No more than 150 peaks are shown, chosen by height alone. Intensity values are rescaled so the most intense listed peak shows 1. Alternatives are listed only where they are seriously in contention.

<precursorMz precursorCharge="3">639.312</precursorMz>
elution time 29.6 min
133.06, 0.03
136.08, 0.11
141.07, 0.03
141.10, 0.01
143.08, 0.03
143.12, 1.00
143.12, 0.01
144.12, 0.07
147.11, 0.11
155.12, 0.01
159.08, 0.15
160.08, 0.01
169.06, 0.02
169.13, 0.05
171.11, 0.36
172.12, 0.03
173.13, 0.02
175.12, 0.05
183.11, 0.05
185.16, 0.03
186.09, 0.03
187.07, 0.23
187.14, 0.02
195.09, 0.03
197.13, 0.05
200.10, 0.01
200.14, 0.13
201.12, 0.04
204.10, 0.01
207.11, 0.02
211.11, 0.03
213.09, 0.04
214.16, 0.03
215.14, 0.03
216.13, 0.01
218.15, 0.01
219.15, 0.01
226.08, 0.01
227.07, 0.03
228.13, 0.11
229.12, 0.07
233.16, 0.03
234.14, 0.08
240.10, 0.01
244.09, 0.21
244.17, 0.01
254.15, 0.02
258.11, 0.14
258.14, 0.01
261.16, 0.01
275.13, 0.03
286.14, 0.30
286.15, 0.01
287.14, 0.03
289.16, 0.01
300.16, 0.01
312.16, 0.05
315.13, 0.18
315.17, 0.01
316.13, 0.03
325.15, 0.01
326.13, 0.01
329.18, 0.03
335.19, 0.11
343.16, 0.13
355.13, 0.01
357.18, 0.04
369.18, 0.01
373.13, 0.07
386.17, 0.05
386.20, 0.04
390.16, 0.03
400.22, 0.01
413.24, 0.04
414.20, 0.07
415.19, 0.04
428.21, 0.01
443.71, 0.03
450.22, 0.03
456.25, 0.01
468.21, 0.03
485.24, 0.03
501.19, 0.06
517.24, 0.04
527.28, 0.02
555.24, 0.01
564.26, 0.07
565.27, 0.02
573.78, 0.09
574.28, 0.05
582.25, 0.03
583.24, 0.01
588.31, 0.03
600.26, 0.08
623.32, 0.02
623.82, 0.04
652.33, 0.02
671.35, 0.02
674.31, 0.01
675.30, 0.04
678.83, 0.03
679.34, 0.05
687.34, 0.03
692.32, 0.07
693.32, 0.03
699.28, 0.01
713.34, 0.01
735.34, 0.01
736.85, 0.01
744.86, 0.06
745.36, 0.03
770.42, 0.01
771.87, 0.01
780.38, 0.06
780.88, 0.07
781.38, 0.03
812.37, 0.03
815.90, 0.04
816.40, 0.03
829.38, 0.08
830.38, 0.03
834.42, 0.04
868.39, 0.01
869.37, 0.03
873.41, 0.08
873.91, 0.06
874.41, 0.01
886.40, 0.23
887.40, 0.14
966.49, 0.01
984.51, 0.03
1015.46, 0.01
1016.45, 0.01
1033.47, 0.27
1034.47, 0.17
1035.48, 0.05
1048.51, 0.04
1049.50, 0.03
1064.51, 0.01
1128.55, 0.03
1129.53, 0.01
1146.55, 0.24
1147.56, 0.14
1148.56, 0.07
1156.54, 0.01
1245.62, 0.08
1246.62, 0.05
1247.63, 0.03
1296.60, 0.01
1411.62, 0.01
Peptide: GLDAADQVLFGHQNDTSK, very high
PTMs: none | Backbone bonds with an ion: 16 of 17 | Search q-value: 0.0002 | Order not shown by the fragments: G1-L2
Assignments:
  147.11 y1+ +K
  234.14 y2+ +S
  335.19 y3+ +T
  450.22 y4+ +D
  564.26 y5+ +N
  692.32 y6+ +Q
  829.38 y7+ +H
  415.19 y7++
  886.40 y8+ +G
  443.71 y8++
  1033.47 y9+ +F
  517.24 y9++
  1146.55 y10+ +L
  573.78 y10++
  1245.62 y11+ +V
  623.32 y11++
  687.34 y12++ +Q
  744.86 y13++ +D
  780.38 y14++ +A
  815.90 y15++ +A
  873.41 y16++ +D
  171.11 b2+ +GL
  286.14 b3+ +D
  357.18 b4+ +A
  428.21 b5+ +A
  216.13 y2-H2O+
  674.31 y6-H2O+
  675.30 y6-NH3+
  868.39 y8-H2O+
  869.37 y8-NH3+
  1015.46 y9-H2O+
  1016.45 y9-NH3+
  1128.55 y10-H2O+
  1129.53 y10-NH3+
  678.83 y12-NH3++
  771.87 y14-NH3++
  143.12 a2+
  258.14 a3+
  329.18 a4+
  400.22 a5+
  143.08 internal-AA
  159.08 internal-DA-CO
  187.07 internal-DA
  195.09 internal-GH
  200.14 internal-QV-CO
  201.12 internal-LD-CO
  228.13 internal-QV
  229.12 internal-LD
  233.16 internal-LF-CO
  244.09 internal-DQ
  258.11 internal-DAA
  261.16 internal-LF
  300.16 internal-LDA
  315.13 internal-ADQ
  343.16 internal-DQV
  373.13 internal-DAAD
  386.17 internal-AADQ
  414.20 internal-ADQV
  456.25 internal-DQVL
  144.12 a2+ iso1
  160.08 internal-DA-CO iso1
  172.12 b2+ iso1
  287.14 b3+ iso1
  316.13 internal-ADQ iso1
  565.27 y5+ iso1
  574.28 y10++ iso1
  623.82 y11++ iso1
  679.34 y12-NH3++ iso1
  693.32 y6+ iso1
  745.36 y13++ iso1
  780.88 y14++ iso1
  781.38 y14++ iso2
  816.40 y15++ iso1
  830.38 y7+ iso1
  873.91 y16++ iso1
  874.41 y16++ iso2
  887.40 y8+ iso1
  1034.47 y9+ iso1
  1035.48 y9+ iso2
  1147.56 y10+ iso1
  1148.56 y10+ iso2
  1246.62 y11+ iso1
  1247.63 y11+ iso2

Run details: The sample derives from Roseburia intestinalis L1-82. Sample details: strain: L1-82; genome: PRJNA30005; medium: YCFA with 0.5% acetylated galactoglucomannan; time: mid-exponential phase. enzyme=trypsin. Acquisition: HCD on Q Exactive.